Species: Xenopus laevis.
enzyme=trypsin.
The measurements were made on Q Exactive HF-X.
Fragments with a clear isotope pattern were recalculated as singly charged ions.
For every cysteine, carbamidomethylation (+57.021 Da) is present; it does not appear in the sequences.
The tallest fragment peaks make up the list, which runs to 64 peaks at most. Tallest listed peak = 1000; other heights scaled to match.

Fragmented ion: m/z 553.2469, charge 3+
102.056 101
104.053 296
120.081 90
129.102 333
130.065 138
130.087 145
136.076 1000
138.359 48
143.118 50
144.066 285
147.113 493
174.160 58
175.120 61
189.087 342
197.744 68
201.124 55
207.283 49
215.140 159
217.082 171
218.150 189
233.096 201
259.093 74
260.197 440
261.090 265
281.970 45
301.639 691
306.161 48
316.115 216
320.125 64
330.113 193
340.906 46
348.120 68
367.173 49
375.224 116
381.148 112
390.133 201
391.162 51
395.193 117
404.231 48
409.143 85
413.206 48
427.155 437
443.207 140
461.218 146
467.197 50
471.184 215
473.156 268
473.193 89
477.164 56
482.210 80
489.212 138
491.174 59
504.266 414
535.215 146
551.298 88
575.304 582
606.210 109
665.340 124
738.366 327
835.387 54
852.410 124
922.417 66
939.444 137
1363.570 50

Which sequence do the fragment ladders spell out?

Precursor (3+) at m/z 553.2469: neutral mass 1656.719 Da.

Beginning at water plus a proton (19.018), read the y ions from the C-terminus:
y1 147.113: +128.095 = K
y2 260.197: +113.084 = L/I
y3 375.224: +115.027 = D
y4 504.266: +129.042 = E
y5 575.304: +71.038 = A
y6 738.366: +163.062 = Y
y7 852.410: +114.044 = N
y8 939.444: +87.034 = S
From the end of the y ladder to the whole peptide (MH+): 718.28 = an unresolved gap

b ions read from the N-terminal end; the starting point is a proton (1.007):
b2 217.082: +216.075 = a mass that would fit D + T, or E + S
b3 348.120: +131.038 = M
b4 477.164: +129.044 = E
b5 606.210: +129.046 = E

Across the two ladders, b 606.210 to the complement of y 939.444: 113.08 = L/I

Putting the steps together: [216.075 Da]MEELSNYAEDLK. This is not a full sequence. L = Leu or Ile.

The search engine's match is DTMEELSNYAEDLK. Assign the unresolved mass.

- DT: calculated 216.075, observed 216.075
The peptide's calculated mass is 1656.719 Da.

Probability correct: 0.99
Peaks accounted for: 147.113 y1, 260.197 y2, 375.224 y3, 504.266 y4, 575.304 y5, 738.366 y6, 852.410 y7, 939.444 y8, 217.082 b2, 348.120 b3, 477.164 b4, 606.210 b5, 129.102 y1-H2O, 130.087 y1-NH3, 835.387 y7-NH3, 922.417 y8-NH3, 461.218 y8-H2O(2+), 330.113 b3-H2O, 189.087 a2, 320.125 a3, 201.124 internal LS, 233.096 internal TM, 259.093 internal EE, 261.090 internal ME, 316.115 internal AED, 390.133 internal MEE, 102.056 imm E, 104.053 imm M, 136.076 imm Y